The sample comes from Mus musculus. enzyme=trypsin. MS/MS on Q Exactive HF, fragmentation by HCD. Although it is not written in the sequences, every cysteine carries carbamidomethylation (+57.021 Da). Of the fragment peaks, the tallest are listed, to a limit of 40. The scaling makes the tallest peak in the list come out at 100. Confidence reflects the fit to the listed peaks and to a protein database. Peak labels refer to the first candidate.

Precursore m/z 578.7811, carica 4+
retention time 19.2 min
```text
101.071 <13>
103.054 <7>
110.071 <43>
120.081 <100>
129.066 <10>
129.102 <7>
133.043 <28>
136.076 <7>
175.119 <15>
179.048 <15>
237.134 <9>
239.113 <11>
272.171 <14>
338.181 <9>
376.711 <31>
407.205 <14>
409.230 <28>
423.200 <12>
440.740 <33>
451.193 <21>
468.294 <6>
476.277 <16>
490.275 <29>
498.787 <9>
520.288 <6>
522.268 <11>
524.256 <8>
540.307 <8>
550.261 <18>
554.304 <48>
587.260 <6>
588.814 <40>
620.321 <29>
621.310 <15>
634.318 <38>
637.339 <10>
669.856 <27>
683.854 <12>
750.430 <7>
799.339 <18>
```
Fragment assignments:
* 101.071 = immonium Q
* 110.071 = immonium H
* 120.081 = immonium F
* 133.043 = immonium C(cam)
* 179.048 = y1
* 237.134 = internal-HV
* 239.113 = internal-TH
* 338.181 = internal-THV
* 376.711 = b7(2+)
* 440.740 = b8(2+)
* 451.193 = internal-PDTH
* 490.275 = b9(2+)
* 550.261 = internal-PDTHV
* 554.304 = b10(2+)
* 587.260 = y5
* 634.318 = b11(2+)
* 683.854 = b12(2+)
* 799.339 = y7
Matches:
1. RGGRPLDQVQCVFPDTHVAC, 90%
Share of listed intensity explained: 61%
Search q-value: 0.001
From protein: NACHT, LRR and PYD domains-containing protein 3 (Nlrp3, Q8R4B8)
Protein positions: 694-713
Organism: Mus musculus
Peptide ends: one end was not made by the enzyme